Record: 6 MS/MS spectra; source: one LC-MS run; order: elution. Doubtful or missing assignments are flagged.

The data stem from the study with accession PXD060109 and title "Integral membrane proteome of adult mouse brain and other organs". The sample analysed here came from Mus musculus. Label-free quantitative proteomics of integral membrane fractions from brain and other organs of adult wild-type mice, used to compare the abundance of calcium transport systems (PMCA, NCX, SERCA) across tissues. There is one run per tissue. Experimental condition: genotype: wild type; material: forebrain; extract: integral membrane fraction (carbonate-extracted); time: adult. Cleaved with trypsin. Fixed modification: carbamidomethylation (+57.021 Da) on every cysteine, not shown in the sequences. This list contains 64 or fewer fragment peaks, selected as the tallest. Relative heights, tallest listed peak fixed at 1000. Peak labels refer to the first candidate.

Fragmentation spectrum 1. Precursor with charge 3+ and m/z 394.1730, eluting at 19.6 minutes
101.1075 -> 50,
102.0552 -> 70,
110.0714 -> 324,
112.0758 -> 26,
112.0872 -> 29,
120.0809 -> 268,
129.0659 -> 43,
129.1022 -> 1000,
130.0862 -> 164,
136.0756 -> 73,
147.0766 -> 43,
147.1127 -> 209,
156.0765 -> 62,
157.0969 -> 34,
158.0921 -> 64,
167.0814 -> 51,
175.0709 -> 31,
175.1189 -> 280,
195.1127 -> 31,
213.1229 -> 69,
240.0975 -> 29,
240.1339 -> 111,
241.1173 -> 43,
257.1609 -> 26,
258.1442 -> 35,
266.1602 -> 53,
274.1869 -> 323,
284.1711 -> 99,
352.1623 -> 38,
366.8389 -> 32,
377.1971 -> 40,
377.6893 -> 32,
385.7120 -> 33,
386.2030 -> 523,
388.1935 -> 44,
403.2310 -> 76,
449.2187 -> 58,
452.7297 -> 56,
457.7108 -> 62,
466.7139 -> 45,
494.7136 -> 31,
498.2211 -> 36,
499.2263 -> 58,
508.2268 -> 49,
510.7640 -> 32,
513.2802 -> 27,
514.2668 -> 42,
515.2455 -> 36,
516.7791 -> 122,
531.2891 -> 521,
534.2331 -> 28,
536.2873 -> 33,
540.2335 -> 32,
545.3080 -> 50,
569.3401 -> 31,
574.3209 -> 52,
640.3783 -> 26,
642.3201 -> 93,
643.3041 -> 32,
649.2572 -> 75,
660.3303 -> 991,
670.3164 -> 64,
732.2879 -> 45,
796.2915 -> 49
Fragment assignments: no ion series assigned
Peptide call: no reliable match

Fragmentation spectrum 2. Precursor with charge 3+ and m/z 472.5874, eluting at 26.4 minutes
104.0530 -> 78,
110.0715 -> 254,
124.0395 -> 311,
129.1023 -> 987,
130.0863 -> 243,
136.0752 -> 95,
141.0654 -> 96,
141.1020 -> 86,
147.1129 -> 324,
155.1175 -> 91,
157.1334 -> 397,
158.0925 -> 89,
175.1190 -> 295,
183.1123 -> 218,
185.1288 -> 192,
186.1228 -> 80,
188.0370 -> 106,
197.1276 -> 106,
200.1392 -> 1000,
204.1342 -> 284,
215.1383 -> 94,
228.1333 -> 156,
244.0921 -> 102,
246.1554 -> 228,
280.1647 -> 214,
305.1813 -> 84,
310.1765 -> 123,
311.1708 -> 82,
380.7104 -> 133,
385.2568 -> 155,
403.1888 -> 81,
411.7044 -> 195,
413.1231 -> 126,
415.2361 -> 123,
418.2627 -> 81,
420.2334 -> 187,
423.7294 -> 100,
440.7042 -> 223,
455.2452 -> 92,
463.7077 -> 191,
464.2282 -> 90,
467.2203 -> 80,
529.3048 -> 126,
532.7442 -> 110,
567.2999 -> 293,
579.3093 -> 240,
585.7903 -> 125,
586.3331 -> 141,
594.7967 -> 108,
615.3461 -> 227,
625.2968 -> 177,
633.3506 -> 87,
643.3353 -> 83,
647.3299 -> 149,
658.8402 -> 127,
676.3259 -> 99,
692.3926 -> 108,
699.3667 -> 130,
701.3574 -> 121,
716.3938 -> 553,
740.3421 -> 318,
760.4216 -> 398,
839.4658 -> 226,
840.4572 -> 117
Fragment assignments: 175.1190 -> y1+ +R; 579.3093 -> y5+; 692.3926 -> y6+ +I; 594.7967 -> y10++; 658.8402 -> y11++ +K; 158.0925 -> y1-NH3+; 585.7903 -> y10-H2O++; 110.0715 -> imm. H
Peptide call: VKEETHITTTTR (90%)

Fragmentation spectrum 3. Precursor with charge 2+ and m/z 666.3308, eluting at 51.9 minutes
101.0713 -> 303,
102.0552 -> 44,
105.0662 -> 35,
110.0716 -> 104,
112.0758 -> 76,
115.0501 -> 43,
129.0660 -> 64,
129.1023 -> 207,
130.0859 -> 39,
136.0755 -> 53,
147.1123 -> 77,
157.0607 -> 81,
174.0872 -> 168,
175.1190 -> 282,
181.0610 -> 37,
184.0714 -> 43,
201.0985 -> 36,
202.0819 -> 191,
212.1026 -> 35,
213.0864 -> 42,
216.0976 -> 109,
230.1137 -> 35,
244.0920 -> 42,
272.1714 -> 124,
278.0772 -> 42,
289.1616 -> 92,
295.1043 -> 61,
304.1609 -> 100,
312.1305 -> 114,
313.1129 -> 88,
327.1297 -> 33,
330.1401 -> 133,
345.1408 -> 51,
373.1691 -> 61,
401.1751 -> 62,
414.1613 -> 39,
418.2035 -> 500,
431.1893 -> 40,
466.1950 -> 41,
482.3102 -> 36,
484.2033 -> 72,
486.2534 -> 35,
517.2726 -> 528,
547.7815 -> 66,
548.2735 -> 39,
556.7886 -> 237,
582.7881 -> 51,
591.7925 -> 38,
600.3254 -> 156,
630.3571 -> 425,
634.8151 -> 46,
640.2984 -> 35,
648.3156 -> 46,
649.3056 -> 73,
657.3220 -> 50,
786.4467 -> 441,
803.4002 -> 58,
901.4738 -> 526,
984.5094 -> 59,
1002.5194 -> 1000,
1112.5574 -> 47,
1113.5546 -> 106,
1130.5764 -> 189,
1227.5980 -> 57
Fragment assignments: no ion series assigned
Peptide call: no confident match

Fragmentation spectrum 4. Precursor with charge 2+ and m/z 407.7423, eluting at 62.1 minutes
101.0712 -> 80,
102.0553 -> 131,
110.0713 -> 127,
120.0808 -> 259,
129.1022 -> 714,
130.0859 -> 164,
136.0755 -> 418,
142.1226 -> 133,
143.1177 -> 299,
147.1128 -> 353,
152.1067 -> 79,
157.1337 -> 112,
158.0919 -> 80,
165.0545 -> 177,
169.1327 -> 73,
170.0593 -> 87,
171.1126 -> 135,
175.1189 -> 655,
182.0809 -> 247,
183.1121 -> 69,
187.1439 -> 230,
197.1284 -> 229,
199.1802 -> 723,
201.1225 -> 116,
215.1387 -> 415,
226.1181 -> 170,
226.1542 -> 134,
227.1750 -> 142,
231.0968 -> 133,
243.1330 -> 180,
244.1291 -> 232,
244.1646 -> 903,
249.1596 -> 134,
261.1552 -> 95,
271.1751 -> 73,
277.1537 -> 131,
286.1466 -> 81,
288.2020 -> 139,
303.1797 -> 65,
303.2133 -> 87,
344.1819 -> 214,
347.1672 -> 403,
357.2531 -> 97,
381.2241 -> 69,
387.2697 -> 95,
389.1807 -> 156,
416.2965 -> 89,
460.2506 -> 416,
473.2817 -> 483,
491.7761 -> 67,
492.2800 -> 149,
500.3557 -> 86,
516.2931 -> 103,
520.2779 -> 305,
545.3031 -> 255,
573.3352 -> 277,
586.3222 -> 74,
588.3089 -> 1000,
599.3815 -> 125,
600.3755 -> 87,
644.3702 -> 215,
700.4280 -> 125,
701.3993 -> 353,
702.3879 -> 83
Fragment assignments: no ion series assigned
Peptide call: unidentified

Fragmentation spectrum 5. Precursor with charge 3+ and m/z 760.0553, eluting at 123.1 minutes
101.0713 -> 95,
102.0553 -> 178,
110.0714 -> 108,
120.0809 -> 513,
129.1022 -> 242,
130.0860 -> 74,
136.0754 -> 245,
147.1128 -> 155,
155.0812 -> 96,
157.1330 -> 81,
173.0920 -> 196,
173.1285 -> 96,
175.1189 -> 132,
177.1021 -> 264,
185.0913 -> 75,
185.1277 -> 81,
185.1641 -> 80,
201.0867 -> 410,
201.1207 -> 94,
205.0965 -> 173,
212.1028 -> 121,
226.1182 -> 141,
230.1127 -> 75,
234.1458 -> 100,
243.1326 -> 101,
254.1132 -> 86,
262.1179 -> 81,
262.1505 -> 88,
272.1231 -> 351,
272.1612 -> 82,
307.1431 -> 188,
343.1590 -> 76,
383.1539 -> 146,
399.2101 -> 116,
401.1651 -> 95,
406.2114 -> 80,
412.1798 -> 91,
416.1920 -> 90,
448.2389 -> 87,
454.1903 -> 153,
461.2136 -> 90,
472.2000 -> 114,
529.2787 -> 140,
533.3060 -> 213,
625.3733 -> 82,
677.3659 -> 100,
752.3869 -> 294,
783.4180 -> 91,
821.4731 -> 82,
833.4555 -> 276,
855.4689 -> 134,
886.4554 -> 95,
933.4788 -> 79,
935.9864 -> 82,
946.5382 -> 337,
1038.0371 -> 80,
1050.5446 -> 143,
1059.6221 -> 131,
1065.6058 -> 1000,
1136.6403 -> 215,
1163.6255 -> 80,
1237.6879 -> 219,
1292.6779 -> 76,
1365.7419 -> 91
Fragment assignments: no ion series assigned
Peptide call: no confident match

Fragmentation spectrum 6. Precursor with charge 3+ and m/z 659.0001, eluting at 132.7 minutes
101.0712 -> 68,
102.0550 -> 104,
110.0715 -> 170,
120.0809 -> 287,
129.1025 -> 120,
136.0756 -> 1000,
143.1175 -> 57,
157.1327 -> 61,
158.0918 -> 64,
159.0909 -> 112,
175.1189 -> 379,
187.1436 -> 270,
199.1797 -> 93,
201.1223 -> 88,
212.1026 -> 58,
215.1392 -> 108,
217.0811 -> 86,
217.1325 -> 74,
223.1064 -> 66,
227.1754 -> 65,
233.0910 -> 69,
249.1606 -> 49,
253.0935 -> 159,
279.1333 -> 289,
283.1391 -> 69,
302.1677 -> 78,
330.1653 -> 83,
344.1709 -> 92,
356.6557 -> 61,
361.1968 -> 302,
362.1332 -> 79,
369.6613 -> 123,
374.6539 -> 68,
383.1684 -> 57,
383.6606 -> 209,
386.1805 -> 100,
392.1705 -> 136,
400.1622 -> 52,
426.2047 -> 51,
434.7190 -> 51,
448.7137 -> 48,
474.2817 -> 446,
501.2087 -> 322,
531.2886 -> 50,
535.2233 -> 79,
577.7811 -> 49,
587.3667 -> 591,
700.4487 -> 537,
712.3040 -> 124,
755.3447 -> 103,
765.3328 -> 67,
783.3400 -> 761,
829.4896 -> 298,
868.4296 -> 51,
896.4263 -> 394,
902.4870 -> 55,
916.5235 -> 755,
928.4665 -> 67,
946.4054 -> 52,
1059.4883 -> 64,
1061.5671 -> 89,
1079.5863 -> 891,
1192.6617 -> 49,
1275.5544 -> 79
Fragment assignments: no ion series assigned
Peptide call: none found